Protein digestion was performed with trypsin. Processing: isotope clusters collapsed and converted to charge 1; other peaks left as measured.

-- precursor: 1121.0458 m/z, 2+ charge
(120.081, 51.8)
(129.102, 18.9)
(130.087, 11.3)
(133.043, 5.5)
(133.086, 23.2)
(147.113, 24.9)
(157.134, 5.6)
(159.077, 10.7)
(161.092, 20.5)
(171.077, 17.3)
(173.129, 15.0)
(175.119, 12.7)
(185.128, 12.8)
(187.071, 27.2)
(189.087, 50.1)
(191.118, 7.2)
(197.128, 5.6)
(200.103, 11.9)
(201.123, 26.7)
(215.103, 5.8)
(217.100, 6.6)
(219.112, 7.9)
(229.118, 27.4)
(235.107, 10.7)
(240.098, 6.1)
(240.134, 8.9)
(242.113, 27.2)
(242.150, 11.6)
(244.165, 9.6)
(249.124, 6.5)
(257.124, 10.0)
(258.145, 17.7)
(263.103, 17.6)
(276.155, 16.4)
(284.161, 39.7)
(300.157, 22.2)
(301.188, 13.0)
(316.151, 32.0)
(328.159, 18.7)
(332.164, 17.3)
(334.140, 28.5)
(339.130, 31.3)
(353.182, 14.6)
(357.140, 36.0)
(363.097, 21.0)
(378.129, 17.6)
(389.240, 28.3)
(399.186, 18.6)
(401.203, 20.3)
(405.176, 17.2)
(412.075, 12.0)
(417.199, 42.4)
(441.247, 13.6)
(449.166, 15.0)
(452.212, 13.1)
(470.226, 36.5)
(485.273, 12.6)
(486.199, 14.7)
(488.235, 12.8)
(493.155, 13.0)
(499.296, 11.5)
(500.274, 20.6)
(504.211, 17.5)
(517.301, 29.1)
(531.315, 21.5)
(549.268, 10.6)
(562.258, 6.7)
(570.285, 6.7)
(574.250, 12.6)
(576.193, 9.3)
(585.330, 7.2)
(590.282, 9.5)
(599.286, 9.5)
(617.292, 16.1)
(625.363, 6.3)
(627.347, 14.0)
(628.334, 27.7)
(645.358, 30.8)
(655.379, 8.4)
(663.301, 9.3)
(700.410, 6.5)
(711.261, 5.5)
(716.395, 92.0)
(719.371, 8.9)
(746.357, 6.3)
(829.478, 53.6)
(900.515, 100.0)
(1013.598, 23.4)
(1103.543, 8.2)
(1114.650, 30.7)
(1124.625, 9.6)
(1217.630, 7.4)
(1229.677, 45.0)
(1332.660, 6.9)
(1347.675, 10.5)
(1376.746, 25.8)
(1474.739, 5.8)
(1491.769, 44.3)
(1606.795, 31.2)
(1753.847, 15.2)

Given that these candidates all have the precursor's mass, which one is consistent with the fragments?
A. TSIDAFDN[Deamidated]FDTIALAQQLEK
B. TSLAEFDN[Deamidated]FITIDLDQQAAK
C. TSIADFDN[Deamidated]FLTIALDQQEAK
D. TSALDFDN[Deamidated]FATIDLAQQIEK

Candidate A.

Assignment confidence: secure, 99%
Peaks accounted for:
120.081,F immonium
129.102,y1-18
130.087,y1-17
147.113,y1
157.134,IA-28 internal
159.077,DA-28 internal
161.092,a2
171.077,b2-18
173.129,SI-28 internal
185.128,IA internal
187.071,DA internal
189.087,b2
191.118,AF-28 internal
200.103,AQ internal
201.123,SI internal
219.112,AF internal
229.118,ID internal
235.107,FD-28 internal
242.150,QL internal
257.124,QQ internal
258.145,y2-18
263.103,FD internal
276.155,y2
284.161,b3-18
300.157,IDA internal
316.151,SID internal
328.159,AQQ internal
334.140,DAF internal
378.129,FDN[Deamidated] internal
389.240,y3
399.186,b4-18
401.203,DTIA internal
417.199,b4
441.247,LAQQ internal
449.166,DAFD internal
470.226,b5-18
488.235,b5
493.155,DN[Deamidated]FD internal
500.274,y4-17
517.301,y4
617.292,b6-18
627.347,y5-18
628.334,y5-17
645.358,y5
716.395,y6
829.478,y7
900.515,y8
1013.598,y9
1114.650,y10
1229.677,y11
1376.746,y12
1474.739,y13-17
1491.769,y13
1606.795,y14